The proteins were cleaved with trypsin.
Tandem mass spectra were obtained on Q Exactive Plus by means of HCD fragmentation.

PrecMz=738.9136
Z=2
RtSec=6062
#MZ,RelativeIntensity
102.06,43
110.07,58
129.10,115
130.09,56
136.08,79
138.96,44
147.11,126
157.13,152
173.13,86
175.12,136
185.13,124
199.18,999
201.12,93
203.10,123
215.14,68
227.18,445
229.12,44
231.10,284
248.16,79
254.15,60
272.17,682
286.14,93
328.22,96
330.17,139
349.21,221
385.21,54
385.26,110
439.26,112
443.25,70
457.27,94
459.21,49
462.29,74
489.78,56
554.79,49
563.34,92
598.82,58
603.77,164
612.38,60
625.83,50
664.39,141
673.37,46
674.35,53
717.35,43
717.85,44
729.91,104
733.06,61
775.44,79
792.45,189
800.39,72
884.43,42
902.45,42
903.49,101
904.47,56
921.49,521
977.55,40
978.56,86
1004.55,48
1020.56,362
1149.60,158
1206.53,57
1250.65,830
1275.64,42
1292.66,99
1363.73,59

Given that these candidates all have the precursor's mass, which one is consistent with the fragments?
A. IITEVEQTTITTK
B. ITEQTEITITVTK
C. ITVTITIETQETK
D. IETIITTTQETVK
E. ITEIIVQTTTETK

A

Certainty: firm
Identified fragments: 147.11: y1; 248.16: y2; 349.21: y3; 462.29: y4; 563.34: y5; 664.39: y6; 792.45: y7; 921.49: y8; 1020.56: y9; 1149.60: y10; 1250.65: y11; 625.83: y11²⁺; 1363.73: y12; 227.18: b2; 328.22: b3; 457.27: b4; 129.10: y1-H2O; 130.09: y1-NH3; 673.37: y12-H2O²⁺; 439.26: b4-H2O; 199.18: a2; 729.91: precursor-H2O²⁺; 201.12: EV-CO internal; 203.10: TT internal; 215.14: IT internal; 229.12: EV internal; 231.10: TE internal; 330.17: TEV internal; 443.25: ITEV internal; 459.21: TEVE internal; 102.06: immonium E
Looks chimeric with: AISSNTQYQVIPR, charge 2, m/z 738.89; its peaks: 175.12: y1; 185.13: b2; 272.17: y2; 385.26: y3; 612.38: y5; 775.44: y6; 1004.55: y8; 1292.66: y11